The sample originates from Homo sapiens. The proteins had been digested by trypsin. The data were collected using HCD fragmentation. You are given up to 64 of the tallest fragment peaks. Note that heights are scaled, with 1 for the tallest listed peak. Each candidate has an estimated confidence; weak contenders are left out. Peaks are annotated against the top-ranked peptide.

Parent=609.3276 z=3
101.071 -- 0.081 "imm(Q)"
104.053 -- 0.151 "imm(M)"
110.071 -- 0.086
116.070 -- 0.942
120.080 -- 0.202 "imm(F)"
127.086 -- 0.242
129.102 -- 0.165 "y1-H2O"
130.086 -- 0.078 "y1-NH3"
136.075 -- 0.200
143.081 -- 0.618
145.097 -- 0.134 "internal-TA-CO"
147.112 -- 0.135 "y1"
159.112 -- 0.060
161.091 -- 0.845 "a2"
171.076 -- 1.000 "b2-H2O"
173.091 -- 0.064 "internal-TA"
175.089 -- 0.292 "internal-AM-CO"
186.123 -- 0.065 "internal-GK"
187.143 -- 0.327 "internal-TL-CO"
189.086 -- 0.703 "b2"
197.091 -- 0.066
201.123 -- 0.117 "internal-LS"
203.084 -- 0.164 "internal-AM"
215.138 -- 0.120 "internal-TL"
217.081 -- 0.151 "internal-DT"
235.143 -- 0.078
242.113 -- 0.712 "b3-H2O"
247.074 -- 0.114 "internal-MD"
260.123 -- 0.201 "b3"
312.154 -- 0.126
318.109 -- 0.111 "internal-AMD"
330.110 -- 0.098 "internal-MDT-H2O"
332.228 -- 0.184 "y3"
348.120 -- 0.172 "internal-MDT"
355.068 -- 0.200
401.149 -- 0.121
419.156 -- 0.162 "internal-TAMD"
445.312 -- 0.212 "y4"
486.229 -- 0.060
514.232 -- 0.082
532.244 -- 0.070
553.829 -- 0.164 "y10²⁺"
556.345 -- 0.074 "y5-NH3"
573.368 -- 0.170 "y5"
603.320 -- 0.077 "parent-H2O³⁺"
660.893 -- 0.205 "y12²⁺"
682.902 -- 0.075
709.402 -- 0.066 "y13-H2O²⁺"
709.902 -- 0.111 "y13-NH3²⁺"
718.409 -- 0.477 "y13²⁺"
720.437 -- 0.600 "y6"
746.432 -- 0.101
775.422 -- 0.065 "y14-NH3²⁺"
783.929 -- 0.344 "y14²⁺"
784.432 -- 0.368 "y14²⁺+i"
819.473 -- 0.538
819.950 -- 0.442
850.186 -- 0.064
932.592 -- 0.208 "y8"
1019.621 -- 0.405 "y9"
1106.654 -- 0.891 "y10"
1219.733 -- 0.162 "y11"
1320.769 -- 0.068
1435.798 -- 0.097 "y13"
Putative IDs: {"STAMDTLSSLVFQLGKK": 0.99}
Molecular formula: C80H136N20O26S | Precursor error: -2.5 ppm | Share of listed intensity explained: 73% | Bond coverage: 13 of 16 | Source protein: Serine/threonine-protein kinase mTOR (MTOR, P42345) | Protein positions: 1171-1187 | Measured neutral mass: 1824.961 Da | Residues the ladder does not order: S1-T2, L10-V11, G15-K16